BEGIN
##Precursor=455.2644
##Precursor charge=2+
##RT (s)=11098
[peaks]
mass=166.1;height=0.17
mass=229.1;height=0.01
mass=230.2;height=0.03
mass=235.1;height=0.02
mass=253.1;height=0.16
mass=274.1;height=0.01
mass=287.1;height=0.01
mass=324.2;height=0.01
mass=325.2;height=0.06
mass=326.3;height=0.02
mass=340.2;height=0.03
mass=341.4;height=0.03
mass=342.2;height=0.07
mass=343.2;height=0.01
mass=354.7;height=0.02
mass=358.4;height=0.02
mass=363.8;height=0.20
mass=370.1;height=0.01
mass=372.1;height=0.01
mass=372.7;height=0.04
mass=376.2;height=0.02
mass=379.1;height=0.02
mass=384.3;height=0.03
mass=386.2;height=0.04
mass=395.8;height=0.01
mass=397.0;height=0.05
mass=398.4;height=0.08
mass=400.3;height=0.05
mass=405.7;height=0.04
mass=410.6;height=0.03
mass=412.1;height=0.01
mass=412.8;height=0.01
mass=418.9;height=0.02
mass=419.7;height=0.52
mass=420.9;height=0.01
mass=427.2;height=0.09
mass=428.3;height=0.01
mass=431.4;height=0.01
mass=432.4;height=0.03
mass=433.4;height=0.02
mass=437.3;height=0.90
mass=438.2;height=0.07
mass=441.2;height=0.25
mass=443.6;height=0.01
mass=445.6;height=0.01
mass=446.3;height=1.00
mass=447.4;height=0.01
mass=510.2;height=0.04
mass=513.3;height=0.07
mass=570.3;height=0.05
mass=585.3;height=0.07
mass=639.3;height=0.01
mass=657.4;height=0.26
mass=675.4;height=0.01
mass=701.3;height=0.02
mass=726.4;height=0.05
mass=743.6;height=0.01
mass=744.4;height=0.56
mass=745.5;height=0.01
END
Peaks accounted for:
m/z 166.1: y1 +F
m/z 253.1: y2 +S
m/z 340.2: y3 +S
m/z 510.2: y5 +LG
m/z 400.3: b2 +[+229.1629]-GL
m/z 513.3: b3 +L
m/z 570.3: b4 +G
m/z 657.4: b5 +S
m/z 744.4: b6 +S
m/z 235.1: y2-H2O
m/z 726.4: b6-H2O
m/z 446.3: p-H2O++
m/z 745.5: b6 13C
Potential peptides: {"[+229.1629]-GLLGSSF": 0.99}
Error: -3.0 ppm
Measured neutral mass: 908.514 Da
Cleavage: one end was not made by the enzyme
Residues the ladder does not order: G1-L2

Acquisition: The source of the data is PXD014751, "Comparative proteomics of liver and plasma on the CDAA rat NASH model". Biological source: Rattus norvegicus. Conditions of this sample: strain: Han Wistar (RjHan:WI); time: 12 weeks on diet; diet: CDAA and CSAA animals mixed in one TMT plex. Proteins were subjected to digestion with trypsin. Instrument: Orbitrap Fusion Lumos, CID. Fragment m/z values are accurate only to about 0.5.